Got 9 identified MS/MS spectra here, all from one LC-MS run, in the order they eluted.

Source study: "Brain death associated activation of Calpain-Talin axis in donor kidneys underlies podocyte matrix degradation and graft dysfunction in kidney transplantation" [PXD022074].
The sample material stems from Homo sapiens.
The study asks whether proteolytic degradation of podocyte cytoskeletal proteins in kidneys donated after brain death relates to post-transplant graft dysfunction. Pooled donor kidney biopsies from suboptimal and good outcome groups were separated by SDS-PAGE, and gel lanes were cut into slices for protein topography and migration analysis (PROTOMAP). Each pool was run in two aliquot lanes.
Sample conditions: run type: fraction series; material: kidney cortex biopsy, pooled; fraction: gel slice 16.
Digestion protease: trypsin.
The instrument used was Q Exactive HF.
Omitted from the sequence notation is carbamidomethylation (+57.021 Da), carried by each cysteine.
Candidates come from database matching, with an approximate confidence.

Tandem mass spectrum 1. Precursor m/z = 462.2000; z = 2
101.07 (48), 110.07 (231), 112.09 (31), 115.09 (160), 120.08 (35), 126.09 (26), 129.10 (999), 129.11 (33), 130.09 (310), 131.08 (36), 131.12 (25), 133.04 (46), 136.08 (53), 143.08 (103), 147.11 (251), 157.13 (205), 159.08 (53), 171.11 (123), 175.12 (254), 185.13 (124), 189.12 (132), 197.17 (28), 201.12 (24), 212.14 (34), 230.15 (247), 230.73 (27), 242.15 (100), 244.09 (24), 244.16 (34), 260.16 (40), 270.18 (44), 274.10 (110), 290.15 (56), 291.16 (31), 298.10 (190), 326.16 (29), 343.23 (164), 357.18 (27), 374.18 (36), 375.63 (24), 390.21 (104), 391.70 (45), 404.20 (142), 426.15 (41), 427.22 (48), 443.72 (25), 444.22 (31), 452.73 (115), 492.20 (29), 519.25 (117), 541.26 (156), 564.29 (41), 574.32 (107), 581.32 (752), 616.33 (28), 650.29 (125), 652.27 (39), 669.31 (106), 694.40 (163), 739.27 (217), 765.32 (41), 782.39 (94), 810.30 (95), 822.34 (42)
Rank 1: TGDMESQR, highly likely, 90%
Precursor mass error: +4.3 ppm
Bond coverage: 6 of 7
Residues whose order the peaks leave open: S6-Q7
Peak identities: y1+ (175.12) | y3+ (390.21) | y4+ (519.25) | y5+ (650.29) | y6+ (765.32) | y7+ (822.34) | b2+ (159.08) | b3+ (274.10) | a2+ (131.08) | Q immonium (101.07) | R-NH3 immonium (112.09) | R immonium (129.11)

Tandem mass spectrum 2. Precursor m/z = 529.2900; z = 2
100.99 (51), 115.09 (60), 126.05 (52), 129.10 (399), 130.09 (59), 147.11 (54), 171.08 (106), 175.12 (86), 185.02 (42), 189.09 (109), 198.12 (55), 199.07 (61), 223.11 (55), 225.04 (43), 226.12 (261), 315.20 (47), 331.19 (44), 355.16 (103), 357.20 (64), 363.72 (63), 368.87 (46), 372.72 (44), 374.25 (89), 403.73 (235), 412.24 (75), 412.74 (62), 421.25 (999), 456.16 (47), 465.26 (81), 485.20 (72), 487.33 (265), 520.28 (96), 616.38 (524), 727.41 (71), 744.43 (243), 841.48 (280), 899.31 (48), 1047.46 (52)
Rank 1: ESPQEIARK, highly likely, 90%
Precursor mass error: +8.6 ppm
Bond coverage: 6 of 8
Residues whose order the peaks leave open: E1-S2, A7-R8
Peak identities: y1+ (147.11) | y3+ (374.25) | y4+ (487.33) | y5+ (616.38) | y6+ (744.43) | y6++ (372.72) | y7+ (841.48) | y7++ (421.25) | y1-H2O+ (129.10) | y1-NH3+ (130.09) | y6-NH3+ (727.41) | y6-H2O++ (363.72) | y7-H2O++ (412.24) | y7-NH3++ (412.74) | b2-H2O+ (199.07) | a2+ (189.09) | parent-H2O++ (520.28) | internal-PQ-CO (198.12) | internal-PQ (226.12) | internal-PQE (355.16)

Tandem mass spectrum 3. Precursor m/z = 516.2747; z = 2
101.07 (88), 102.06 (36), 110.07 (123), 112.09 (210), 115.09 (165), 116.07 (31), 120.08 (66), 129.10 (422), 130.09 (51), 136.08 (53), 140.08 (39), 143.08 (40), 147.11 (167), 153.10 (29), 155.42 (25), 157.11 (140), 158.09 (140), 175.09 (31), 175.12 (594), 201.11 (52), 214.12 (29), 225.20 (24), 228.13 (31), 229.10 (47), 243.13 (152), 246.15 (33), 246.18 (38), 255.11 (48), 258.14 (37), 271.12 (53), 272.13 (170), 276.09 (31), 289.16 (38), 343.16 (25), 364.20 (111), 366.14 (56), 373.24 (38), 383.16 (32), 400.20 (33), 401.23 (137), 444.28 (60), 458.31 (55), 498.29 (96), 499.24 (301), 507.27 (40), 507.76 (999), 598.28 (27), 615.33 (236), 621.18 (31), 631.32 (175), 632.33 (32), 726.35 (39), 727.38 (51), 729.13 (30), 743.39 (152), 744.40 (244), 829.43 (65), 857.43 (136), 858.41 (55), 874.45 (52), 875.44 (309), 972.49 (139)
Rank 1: RMIDVQNR, almost certain, 99%
Precursor mass error: +0.6 ppm
Bond coverage: 6 of 7
Residues whose order the peaks leave open: D4-V5
Peak identities: y1+ (175.12) | y2+ (289.16) | y5+ (631.32) | y6+ (744.40) | y7+ (875.44) | b3+ (401.23) | b5+ (615.33) | b6+ (743.39) | b7+ (857.43) | y1-H2O+ (157.11) | y1-NH3+ (158.09) | y2-NH3+ (272.13) | y3-NH3+ (400.20) | y6-NH3+ (727.38) | y6-NH3++ (364.20) | y7-NH3+ (858.41) | b2-NH3+ (271.12) | b4-NH3+ (499.24) | b6-NH3+ (726.35) | a3+ (373.24) | parent-H2O++ (507.27) | parent-NH3++ (507.76) | internal-VQ (228.13) | Q immonium (101.07) | R-NH3 immonium (112.09)

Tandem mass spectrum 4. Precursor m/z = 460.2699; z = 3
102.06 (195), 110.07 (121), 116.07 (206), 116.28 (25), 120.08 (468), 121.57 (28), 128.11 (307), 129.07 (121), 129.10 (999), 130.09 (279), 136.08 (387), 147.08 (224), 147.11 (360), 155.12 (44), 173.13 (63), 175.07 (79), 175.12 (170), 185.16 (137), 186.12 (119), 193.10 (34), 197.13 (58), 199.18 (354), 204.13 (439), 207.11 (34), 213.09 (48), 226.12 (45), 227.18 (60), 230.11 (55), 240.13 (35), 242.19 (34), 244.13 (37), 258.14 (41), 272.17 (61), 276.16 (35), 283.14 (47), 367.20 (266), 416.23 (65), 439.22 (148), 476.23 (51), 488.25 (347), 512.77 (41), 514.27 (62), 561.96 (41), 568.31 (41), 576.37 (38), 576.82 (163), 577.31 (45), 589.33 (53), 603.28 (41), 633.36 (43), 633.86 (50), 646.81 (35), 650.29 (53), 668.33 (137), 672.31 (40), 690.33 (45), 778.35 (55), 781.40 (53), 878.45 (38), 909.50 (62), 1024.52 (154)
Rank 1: LLKDKITQYEK, almost certain, 99%
Precursor mass error: +0.8 ppm
Bond coverage: 9 of 10
Residues whose order the peaks leave open: T7-Q8
Peak identities: y1+ (147.11) | y2+ (276.16) | y3+ (439.22) | y5+ (668.33) | y6+ (781.40) | y7+ (909.50) | y8+ (1024.52) | y8++ (512.77) | y9++ (576.82) | y10++ (633.36) | b2+ (227.18) | y1-H2O+ (129.10) | y1-NH3+ (130.09) | y2-H2O+ (258.14) | a2+ (199.18) | E immonium (102.06) | Y immonium (136.08) | y10++ 13C (633.86)

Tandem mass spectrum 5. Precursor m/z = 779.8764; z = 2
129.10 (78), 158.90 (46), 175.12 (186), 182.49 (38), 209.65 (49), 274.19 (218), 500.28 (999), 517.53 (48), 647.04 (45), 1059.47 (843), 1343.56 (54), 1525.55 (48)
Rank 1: VVRENCWDPEVR, highly likely, 90%
Precursor mass error: +1.6 ppm
Bond coverage: 3 of 11
Residues whose order the peaks leave open: V1-D8, P9-E10
Peak identities: y1+ (175.12) | y2+ (274.19) | y4+ (500.28) | b8+ (1059.47) | y10-NH3+ (1343.56)

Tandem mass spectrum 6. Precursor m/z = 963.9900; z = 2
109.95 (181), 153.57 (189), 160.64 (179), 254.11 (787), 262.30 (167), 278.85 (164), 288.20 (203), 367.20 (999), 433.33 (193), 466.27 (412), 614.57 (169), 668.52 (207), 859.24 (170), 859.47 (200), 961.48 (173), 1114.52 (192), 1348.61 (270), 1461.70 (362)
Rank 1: (ac)-PNIVLFSGSSHQDLSQR, highly likely, 90%
Precursor mass error: +3.1 ppm
Bond coverage: 5 of 16
Residues whose order the peaks leave open: P1-N2, F6-S7, G8-R17
Peak identities: y10+ (1114.52) | y12+ (1348.61) | y13+ (1461.70) | b2+ (254.11) | b3+ (367.20) | b4+ (466.27)

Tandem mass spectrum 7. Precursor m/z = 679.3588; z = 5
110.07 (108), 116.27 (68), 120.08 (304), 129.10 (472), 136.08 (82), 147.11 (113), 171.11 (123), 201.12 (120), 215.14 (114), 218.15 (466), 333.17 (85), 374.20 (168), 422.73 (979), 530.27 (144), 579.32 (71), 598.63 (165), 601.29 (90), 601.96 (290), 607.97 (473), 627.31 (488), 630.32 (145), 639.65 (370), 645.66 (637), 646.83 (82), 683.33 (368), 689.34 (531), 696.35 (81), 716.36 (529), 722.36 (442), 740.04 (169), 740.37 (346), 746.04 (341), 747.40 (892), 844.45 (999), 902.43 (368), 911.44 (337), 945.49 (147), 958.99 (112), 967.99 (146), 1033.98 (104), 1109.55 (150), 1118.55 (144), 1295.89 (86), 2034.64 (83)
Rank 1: ELKDDLKGDLSGHFEHLMVALVTPPAVFDAK, highly likely, 90%
Precursor mass error: +2.7 ppm
Bond coverage: 13 of 30
Residues whose order the peaks leave open: E1-D5, L6-H16, L21-V22, P25-A26, V27-F28
Peak identities: y1+ (147.11) | y2+ (218.15) | y3+ (333.17) | y5+ (579.32) | y7+ (747.40) | y7++ (374.20) | y8+ (844.45) | y8++ (422.73) | y9+ (945.49) | b5+ (601.29) | b16++ (911.44) | b16+++ (607.97) | b17++ (967.99) | b17+++ (645.66) | b18+++ (689.34) | b19+++ (722.36) | b20++ (1118.55) | b20+++ (746.04) | y1-H2O+ (129.10) | y2-NH3+ (201.12) | b6-H2O+ (696.35) | b12-H2O++ (627.31) | b16-H2O++ (902.43) | b17-H2O++ (958.99) | b20-H2O++ (1109.55) | a2+ (215.14) | internal-VA (171.11) | H immonium (110.07) | F immonium (120.08)

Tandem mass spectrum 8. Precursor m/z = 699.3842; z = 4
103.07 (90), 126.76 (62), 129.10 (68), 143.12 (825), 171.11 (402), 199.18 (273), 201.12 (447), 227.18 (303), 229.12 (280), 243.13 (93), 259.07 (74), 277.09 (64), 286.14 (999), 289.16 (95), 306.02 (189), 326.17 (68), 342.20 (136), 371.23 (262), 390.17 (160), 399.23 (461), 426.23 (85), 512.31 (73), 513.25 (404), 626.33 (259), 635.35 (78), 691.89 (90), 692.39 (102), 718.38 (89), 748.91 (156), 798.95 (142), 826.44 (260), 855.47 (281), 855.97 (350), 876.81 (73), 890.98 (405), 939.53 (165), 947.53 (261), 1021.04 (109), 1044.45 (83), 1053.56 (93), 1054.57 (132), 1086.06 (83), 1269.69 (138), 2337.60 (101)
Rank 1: GIDIIIEM(ox)LANVNLSKDLSLLSHGGR, almost certain, 99%
Precursor mass error: +0.7 ppm
Bond coverage: 18 of 25
Residues whose order the peaks leave open: G1-I2, I6-E7, N11-V12, S15-K16, S19-L20, G24-R26
Peak identities: y3+ (289.16) | y4+ (426.23) | y5+ (513.25) | y6+ (626.33) | y8+ (826.44) | y9+ (939.53) | y10+ (1054.57) | y12+ (1269.69) | y12++ (635.35) | y13++ (691.89) | y14++ (748.91) | y16++ (855.47) | y17++ (890.98) | y18++ (947.53) | y19++ (1021.04) | b2+ (171.11) | b3+ (286.14) | b4+ (399.23) | b5+ (512.31) | a2+ (143.12) | internal-II-CO (199.18) | internal-LS (201.12) | internal-II (227.18) | internal-ID (229.12) | internal-IE (243.13) | internal-EM(ox)-H2O (259.07) | internal-EM(ox) (277.09) | internal-IDI (342.20) | internal-IEM(ox) (390.17) | y13++ 13C (692.39) | y16++ 13C (855.97)

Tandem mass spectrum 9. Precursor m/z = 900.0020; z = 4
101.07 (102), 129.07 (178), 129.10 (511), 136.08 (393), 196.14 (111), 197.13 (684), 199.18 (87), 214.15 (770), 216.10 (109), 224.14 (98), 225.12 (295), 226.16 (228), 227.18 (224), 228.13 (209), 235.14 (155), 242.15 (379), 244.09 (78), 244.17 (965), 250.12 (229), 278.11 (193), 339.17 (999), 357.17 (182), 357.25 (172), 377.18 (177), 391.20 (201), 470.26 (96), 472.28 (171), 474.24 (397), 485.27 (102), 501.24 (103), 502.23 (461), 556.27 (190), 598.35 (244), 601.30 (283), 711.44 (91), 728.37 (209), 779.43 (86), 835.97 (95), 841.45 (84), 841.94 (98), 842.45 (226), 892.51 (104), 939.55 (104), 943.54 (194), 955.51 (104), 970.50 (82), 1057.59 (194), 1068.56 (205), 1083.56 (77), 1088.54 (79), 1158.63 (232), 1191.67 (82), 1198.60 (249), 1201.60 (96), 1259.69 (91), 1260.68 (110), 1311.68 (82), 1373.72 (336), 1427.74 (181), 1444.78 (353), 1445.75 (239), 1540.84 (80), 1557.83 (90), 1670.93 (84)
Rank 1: QLNYVQLEIDIKNEIIILANTTNTELKDLPK, highly likely, 90%
Precursor mass error: +2.1 ppm
Bond coverage: 13 of 30
Residues whose order the peaks leave open: Q1-L2, N3-I15, T24-K27, P30-K31
Peak identities: y2+ (244.17) | y3+ (357.25) | y4+ (472.28) | y8+ (943.54) | y9+ (1057.59) | y10+ (1158.63) | y11+ (1259.69) | y12+ (1373.72) | y13+ (1444.78) | y14+ (1557.83) | y14++ (779.43) | y15+ (1670.93) | y15++ (835.97) | y16++ (892.51) | b2+ (242.15) | y1-H2O+ (129.10) | y2-H2O+ (226.16) | y13-NH3+ (1427.74) | y14-NH3+ (1540.84) | b2-H2O+ (224.14) | b2-NH3+ (225.12) | b3-NH3+ (339.17) | b4-H2O+ (501.24) | b4-NH3+ (502.23) | b5-NH3+ (601.30) | b6-H2O+ (728.37) | b7-H2O+ (841.45) | b7-NH3+ (842.45) | b8-H2O+ (970.50) | b10-H2O+ (1198.60) | b11-H2O+ (1311.68) | b14-H2O++ (841.94) | b16-NH3++ (955.51) | a1+ (101.07) | a2+ (214.15) | internal-II-CO (199.18) | internal-NT (216.10) | internal-II (227.18) | internal-LN (228.13) | internal-NE (244.09) | internal-NY-CO (250.12) | internal-NY (278.11) | internal-NEI (357.17) | internal-NYV (377.18) | internal-LNY (391.20) | internal-VQLE (470.26) | internal-IKNE (485.27) | Y immonium (136.08)